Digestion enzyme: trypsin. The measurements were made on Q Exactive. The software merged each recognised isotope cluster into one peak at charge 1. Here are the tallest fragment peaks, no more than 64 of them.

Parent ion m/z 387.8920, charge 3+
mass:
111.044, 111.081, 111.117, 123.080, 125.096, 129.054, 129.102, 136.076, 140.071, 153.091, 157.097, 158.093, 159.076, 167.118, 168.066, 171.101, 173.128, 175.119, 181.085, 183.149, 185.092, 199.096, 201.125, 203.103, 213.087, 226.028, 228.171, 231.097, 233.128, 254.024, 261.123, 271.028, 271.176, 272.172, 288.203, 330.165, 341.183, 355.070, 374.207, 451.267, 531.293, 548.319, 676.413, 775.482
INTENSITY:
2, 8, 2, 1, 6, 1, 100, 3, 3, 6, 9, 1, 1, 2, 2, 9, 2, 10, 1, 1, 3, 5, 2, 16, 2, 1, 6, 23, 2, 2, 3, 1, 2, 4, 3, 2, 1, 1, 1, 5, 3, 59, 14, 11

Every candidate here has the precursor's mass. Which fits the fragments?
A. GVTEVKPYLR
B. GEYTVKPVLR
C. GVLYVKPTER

A.

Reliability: high
Fragment annotation:
y1: 175.119
y2: 288.203
y3: 451.267
y4: 548.319
y5: 676.413
y6: 775.482
b2: 157.097
y1-NH3: 158.093
y2-NH3: 271.176
y4-NH3: 531.293
a2: 129.102
int. VT-CO: 173.128
int. VT: 201.125
int. TE-CO: 203.103
int. TE-H2O: 213.087
int. VK: 228.171
int. TE: 231.097
int. PY-CO: 233.128
int. PY: 261.123
int. VTE: 330.165
int. PYL: 374.207
Y immonium: 136.076